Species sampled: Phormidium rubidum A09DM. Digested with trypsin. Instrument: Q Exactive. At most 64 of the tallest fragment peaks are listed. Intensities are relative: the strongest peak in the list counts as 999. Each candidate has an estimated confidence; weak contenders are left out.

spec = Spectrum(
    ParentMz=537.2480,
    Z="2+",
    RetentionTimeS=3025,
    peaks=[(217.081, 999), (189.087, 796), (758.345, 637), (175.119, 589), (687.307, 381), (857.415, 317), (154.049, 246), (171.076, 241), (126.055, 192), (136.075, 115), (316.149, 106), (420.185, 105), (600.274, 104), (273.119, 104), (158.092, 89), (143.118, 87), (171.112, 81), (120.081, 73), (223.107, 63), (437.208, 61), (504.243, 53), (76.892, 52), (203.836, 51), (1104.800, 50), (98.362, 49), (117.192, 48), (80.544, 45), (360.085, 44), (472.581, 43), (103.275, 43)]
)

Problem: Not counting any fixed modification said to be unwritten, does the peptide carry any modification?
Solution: No, none to report.

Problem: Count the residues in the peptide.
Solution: Length: 9 residues.

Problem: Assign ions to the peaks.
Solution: y1 +R 175.12; y3 +FD 437.21; y4 +Y 600.27; y5 +S 687.31; y7 +IG 857.42; b2 +SE 217.08; y1-NH3 158.09; y2-NH3 273.12; y3-NH3 420.19; a2 189.09; internal IG-CO 143.12; internal IG 171.11; imm F 120.08; imm Y 136.08

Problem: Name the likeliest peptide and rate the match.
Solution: SEIGSYFDR 0.99